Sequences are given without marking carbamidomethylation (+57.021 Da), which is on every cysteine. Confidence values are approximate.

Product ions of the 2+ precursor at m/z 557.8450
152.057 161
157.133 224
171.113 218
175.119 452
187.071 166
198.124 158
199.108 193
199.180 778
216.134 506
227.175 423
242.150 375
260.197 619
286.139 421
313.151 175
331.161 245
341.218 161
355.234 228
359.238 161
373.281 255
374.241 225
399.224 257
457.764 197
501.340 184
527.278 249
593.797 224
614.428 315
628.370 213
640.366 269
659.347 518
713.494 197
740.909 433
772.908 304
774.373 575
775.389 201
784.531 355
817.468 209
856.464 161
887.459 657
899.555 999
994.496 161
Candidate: SKDAVLQLIK
How sure: very high, 99%
Could also be: none
Modifications: none; Monoisotopic mass: 1113.6758 Da; Mass error: -0.3 ppm; Intensity explained: 41%
Marked peaks: 899.555 -> y8, 260.197 -> y2, 216.134 -> b2, 286.139 -> int. DAV, 784.531 -> y7, 614.428 -> y5, 399.224 -> int. DAVL, 373.281 -> y3, 331.161 -> b3, 355.234 -> int. LQL, 713.494 -> y6, 199.108 -> b2-NH3, 501.340 -> y4, 313.151 -> b3-H2O, 341.218 -> int. VLQ, 198.124 -> b2-H2O

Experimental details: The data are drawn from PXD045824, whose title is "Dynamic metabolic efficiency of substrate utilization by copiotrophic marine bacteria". Species in the dataset: Alteromonas macleodii and Ruegeria pomeroyi DSS-3. Enzymatic digestion was performed using trypsin. Instrument: Orbitrap Fusion.